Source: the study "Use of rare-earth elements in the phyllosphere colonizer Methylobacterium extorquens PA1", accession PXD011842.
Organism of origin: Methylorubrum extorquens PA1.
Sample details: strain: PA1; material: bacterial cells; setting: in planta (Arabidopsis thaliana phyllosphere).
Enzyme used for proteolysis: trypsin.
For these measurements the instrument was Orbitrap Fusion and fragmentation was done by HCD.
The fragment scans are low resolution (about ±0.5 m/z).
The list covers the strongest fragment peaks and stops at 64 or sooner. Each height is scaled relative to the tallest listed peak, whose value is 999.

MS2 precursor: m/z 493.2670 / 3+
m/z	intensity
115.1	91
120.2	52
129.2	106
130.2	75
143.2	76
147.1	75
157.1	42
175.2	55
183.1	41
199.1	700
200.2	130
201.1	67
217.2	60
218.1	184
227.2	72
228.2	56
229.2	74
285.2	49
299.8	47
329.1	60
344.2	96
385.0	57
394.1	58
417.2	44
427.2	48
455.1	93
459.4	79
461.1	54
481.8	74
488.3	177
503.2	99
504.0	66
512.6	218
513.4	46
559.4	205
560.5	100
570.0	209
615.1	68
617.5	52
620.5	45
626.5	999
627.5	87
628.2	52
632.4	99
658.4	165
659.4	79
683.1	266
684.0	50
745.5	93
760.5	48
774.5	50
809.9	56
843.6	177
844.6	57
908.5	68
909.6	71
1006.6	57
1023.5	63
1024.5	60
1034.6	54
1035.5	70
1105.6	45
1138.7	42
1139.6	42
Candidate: LLLDDYLEREAK, 0.99
Monoisotopic mass: 1476.7824 Da
Share of listed intensity explained: 53%
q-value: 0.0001
Precursor neutral mass: 1476.779 Da
Residues whose order the peaks leave open: R9-E10
Matched peaks: 626.5 y(10) 2+, 199.1 a(2), 683.1 y(11) 2+, 512.6 y(8) 2+, 570.0 y(9) 2+, 218.1 y(2), 488.3 b(8) 2+, 129.2 y(1)-H2O, 503.2 y(4), 632.4 y(5), 455.1 y(7) 2+ or b(4), 745.5 y(6), 147.1 y(1), 227.2 b(2), 908.5 y(7), 1023.5 y(8), 329.1 y(3)-H2O, 1138.7 y(9)